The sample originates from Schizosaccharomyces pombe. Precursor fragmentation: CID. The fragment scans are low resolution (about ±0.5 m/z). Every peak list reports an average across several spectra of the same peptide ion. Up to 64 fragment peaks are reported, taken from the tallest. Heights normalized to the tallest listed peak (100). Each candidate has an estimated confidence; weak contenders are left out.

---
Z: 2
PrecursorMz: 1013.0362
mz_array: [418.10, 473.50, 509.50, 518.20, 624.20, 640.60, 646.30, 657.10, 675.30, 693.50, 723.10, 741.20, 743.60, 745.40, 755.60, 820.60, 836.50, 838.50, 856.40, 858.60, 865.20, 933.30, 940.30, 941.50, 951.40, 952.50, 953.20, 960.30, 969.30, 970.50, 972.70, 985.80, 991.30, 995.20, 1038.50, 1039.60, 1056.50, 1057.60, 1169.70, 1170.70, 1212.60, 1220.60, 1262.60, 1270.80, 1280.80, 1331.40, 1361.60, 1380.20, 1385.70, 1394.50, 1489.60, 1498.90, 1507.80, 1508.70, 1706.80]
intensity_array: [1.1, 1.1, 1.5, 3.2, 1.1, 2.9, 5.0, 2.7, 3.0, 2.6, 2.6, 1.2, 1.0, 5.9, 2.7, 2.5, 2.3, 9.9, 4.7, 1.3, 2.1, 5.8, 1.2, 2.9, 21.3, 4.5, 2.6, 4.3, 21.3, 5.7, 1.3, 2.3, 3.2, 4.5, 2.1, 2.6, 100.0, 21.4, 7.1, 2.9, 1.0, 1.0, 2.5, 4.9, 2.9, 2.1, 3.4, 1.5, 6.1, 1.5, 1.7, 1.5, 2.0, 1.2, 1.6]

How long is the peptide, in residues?
A total of 18 residues.

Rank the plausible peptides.
YISYLDTIPTLVQSQAGR
Estimated probability: 99%

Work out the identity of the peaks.
518.20 y(5); 646.30 y(6); 693.50 y(13)²⁺; 745.40 y(7); 755.60 b(6); 838.50 b(7)-H2O; 856.40 b(7); 951.40 b(8)-H2O; 952.50 b(8)-H2O isotope; 969.30 b(8); 1039.60 y(10)-NH3; 1056.50 y(10); 1057.60 y(10) isotope; 1169.70 y(11); 1170.70 y(11) isotope; 1262.60 b(11)-H2O; 1270.80 y(12); 1280.80 b(11); 1361.60 b(12)-H2O; 1385.70 y(13); 1507.80 b(13); 1508.70 b(13) isotope

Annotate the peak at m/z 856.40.
m/z 856.40, ion b(7), the first 7 residues (YISYLDT), charge 1+.

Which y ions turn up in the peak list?
y5, y6, y7, y10, y11, y12 and y13.

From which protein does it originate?
Probable N-acetylglucosaminyl-phosphatidylinositol de-N-acetylase (gpi12, Q9HDW9), residues 180 to 197.